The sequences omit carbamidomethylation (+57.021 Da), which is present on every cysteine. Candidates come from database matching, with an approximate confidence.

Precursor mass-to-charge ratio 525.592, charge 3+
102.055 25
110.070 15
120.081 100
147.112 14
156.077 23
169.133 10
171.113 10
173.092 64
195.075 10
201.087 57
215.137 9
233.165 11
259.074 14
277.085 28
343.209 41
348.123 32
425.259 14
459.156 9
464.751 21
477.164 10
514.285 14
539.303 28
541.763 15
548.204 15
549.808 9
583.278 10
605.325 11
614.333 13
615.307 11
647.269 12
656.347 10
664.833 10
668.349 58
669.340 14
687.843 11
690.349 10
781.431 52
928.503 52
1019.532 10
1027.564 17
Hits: {"AEM[+15.9949]EAVFLENLRH": "99%"}
Theoretical neutral mass: 1573.7559 Da
Matched intensity: 79%
Source protein: Putative hydroxypyruvate isomerase (HYI, Q5T013)
Location: 123-135
Organism: Homo sapiens
Observed mass: 1573.754 Da
Residues whose order the peaks leave open: A1-E2, L11-R12
Ion assignments:
102.055 25 imm(E)
110.070 15 imm(H)
120.081 100 imm(F)
147.112 14 n/a
156.077 23 y1
169.133 10 n/a
171.113 10 internal AV
173.092 64 a2
195.075 10 n/a
201.087 57 b2
215.137 9 n/a
233.165 11 n/a
259.074 14 internal EM[+15.9949]-H2O
277.085 28 internal EM[+15.9949]
343.209 41 n/a
348.123 32 b3
425.259 14 y3
459.156 9 b4-H2O
464.751 21 y7 2+
477.164 10 b4
514.285 14 y8 2+
539.303 28 y4
541.763 15 n/a
548.204 15 b5
549.808 9 y9 2+
583.278 10 n/a
605.325 11 y10-H2O 2+
614.333 13 y10 2+
615.307 11 n/a
647.269 12 b6
656.347 10 n/a
664.833 10 n/a
668.349 58 y5
669.340 14 n/a
687.843 11 y11 2+
690.349 10 n/a
781.431 52 y6
928.503 52 y7
1019.532 10 n/a
1027.564 17 y8

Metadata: Source organism: Homo sapiens. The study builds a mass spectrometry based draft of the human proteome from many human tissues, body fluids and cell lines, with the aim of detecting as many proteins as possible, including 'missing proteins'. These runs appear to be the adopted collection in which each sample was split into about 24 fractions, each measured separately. The fragments were produced by HCD.